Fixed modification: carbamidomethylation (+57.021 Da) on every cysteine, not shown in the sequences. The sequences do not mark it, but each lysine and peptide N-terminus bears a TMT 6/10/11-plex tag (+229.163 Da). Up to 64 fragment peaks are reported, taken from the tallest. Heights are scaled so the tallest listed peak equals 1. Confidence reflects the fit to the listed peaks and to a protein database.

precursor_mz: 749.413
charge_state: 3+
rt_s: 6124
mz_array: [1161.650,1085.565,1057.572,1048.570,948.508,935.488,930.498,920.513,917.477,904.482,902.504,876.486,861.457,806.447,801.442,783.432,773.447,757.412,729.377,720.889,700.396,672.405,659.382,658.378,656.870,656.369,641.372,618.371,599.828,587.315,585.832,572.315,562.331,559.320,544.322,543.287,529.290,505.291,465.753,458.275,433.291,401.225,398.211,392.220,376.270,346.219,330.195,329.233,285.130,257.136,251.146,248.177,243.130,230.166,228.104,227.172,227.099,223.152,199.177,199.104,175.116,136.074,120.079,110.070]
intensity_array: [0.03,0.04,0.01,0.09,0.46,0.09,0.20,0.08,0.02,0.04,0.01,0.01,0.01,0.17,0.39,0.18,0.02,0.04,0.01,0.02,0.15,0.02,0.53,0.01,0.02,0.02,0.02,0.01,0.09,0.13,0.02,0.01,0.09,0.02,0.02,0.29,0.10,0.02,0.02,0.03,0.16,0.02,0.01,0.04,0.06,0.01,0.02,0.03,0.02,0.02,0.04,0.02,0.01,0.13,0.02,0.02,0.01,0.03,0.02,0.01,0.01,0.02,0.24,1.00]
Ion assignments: 376.27 is y1, 433.29 is y2, 562.33 is y3, 659.38 is y4, 330.20 is y4^2, 806.45 is y5, 935.49 is y6, 1048.57 is y7, 1161.65 is y8, 329.23 is b1, 458.28 is b2, 587.32 is b3, 700.40 is b4, 801.44 is b5, 948.51 is b6, 1085.57 is b7, 543.29 is b7^2, 599.83 is b8^2, 656.37 is b9^2, 720.89 is b10^2, 544.32 is y3-18, 641.37 is y4-18, 917.48 is y6-18, 783.43 is b5-18, 930.50 is b6-18, 559.32 is a3, 672.41 is a4, 773.45 is a5, 920.51 is a6, 1057.57 is a7, 199.10 is int PE-28, 199.18 is int LL-28, 223.15 is int HL-28, 227.10 is int PE, 227.17 is int LL, 243.13 is int EL, 251.15 is int HL, 257.14 is int FH-28, 285.13 is int FH, 398.21 is int FHL, 110.07 is Imm-H, 120.08 is Imm-F, 230.17 is cleaved tag, 656.87 is b9^2 isotope
Rank 1: VEELTFHLLEFPEGK
How sure: firm
PTMs: only the fixed ones
Monoisotopic mass: 2245.2400 Da
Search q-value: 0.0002
Measured neutral mass: 2245.217 Da
Order not shown by the fragments: none

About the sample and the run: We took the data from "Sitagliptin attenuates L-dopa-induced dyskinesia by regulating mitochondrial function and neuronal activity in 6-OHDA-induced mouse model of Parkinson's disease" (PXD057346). Organism: Mus musculus. Conditions of this sample: run type: fraction series; material: striatum; mixed conditions: vehicle + L-dopa and sitagliptin + L-dopa; fraction: fraction 07. Proteolysis was carried out with trypsin. Measured on Orbitrap Exploris 240 (HCD).